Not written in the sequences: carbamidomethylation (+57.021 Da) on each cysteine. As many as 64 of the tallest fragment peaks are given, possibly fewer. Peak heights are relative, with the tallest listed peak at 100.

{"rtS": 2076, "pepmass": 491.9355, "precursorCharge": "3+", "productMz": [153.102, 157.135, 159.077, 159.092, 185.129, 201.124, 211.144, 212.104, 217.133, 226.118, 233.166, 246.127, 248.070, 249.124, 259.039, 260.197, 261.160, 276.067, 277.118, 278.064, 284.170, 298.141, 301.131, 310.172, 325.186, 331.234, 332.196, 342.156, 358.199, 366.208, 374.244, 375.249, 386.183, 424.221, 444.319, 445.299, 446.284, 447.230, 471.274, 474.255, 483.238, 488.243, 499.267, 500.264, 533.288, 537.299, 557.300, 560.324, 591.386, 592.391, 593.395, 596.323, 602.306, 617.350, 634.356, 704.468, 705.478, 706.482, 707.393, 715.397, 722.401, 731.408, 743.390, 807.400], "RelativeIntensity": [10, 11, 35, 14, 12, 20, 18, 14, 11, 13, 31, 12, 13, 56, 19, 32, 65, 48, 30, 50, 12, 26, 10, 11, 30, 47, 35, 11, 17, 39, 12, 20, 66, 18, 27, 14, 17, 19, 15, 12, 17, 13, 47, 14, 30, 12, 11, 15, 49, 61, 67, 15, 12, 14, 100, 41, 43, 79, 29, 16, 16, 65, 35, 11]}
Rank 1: FTHIPFPPLNYK
Estimated probability: 99%
Modified residues: none | Explained intensity: 29% | Bond coverage: 9 of 11 | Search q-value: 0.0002 | Order taken from the database: F1-T2, Y11-K12
Peaks accounted for: [(310.172, "y2 +YK"), (424.221, "y3 +N"), (537.299, "y4 +L"), (634.356, "y5 +P"), (731.408, "y6 +P"), (366.208, "y6^2"), (249.124, "b2 +FT"), (386.183, "b3 +H"), (499.267, "b4 +I"), (596.323, "b5 +P"), (743.390, "b6 +F"), (471.274, "a4"), (715.397, "a6"), (325.186, "internal PLN")]

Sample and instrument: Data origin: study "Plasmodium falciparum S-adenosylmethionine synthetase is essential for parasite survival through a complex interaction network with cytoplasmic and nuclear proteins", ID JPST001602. Proteolytic enzyme: trypsin. Spectra were acquired by HCD fragmentation.